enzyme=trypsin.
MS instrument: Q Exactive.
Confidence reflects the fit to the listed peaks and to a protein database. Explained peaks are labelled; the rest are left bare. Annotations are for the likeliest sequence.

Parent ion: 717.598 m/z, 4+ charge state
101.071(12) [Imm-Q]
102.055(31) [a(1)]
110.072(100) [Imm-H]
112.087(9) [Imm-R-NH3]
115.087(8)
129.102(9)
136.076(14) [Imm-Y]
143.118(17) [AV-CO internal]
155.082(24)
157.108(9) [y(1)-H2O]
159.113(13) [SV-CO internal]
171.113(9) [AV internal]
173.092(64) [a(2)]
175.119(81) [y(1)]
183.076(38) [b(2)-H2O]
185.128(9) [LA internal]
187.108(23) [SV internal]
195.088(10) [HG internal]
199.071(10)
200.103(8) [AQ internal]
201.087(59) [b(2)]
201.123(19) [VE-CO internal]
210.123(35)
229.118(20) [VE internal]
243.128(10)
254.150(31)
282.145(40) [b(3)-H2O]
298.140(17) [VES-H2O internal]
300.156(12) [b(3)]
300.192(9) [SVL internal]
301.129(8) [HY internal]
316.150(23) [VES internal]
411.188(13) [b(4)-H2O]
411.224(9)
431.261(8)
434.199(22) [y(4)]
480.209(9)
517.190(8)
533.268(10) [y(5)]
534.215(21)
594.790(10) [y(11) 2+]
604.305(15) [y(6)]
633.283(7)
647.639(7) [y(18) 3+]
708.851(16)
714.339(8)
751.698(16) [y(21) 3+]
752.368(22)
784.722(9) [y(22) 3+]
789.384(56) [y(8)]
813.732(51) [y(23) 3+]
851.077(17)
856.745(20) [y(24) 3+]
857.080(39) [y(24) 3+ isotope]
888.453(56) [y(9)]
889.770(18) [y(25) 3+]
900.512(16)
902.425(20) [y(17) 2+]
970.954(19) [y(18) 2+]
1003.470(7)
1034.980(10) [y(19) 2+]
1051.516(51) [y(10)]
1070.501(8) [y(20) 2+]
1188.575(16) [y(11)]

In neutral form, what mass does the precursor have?
By the relation M = (m/z − 1.00728) × 4, M is 2866.363 Da.

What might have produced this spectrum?
EAVESVLAQHGLADC[Carbamidomethyl]VHYVGQAVSGDR
Confidence: 99%

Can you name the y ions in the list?
y1, y4, y5, y6, y8, y9, y10, y11, y17, y18, y19, y20, y21, y22, y23, y24 and y25.

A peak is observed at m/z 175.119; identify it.
The ion observed at m/z 175.119 is y(1). It represents the last residue (R), charge 1+.

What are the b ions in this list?
b2 and b3.

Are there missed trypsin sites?
Count: 0.